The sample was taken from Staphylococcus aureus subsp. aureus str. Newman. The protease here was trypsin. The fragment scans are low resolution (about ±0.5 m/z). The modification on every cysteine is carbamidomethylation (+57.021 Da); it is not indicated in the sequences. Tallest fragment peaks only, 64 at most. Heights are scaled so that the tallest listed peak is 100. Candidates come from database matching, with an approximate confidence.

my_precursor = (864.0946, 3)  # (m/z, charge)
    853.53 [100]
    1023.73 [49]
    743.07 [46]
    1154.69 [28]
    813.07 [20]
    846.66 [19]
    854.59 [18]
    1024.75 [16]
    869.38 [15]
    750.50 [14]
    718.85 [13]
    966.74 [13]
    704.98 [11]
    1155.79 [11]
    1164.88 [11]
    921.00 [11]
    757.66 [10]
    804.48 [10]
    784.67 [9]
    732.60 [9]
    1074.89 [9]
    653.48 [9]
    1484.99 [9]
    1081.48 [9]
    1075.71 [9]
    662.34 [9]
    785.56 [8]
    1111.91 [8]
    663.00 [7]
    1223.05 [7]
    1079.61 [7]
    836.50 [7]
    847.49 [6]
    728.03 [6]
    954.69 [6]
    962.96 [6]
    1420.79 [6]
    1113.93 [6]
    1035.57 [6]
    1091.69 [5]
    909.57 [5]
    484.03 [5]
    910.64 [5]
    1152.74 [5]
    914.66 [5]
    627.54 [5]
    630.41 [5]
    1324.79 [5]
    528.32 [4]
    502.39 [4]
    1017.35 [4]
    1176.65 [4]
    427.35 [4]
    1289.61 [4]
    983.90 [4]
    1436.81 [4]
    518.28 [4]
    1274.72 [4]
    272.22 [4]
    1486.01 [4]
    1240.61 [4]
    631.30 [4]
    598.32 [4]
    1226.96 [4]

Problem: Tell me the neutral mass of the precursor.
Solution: (m/z − 1.00728) × 3 = 2589.262 Da.

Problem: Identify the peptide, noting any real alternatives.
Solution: DKFMDICIENGIMGIPSFLVYK
ID confidence: 0.99
Could also be: none in contention

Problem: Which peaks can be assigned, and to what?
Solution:
| m/z | ion |
|---|---|
| 427.35 | y7++ |
| 484.03 | y8++ |
| 653.48 | b11-H2O++ |
| 662.34 | b11++ |
| 718.85 | b12++ |
| 732.60 | b6-H2O |
| 750.50 | b6 |
| 784.67 | b13++ or y14++ |
| 813.07 | b14++ |
| 836.50 | y7-NH3 |
| 853.53 | y7 |
| 854.59 | y7 isotope |
| 869.38 | b15++ |
| 921.00 | y16++ |
| 966.74 | y8 |
| 1023.73 | y9 |
| 1024.75 | y9 isotope |
| 1152.74 | b9 |
| 1154.69 | y10 |
| 1155.79 | y10 isotope |
| 1223.05 | b21++ |
| 1324.79 | y12 |
| 1436.81 | b12 |

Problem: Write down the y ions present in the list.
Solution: y7, y8, y9, y10, y12 and y16.

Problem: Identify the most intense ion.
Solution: Ion y7 is the peak at m/z 853.53: the last 7 residues (PSFLVYK), charge 1+.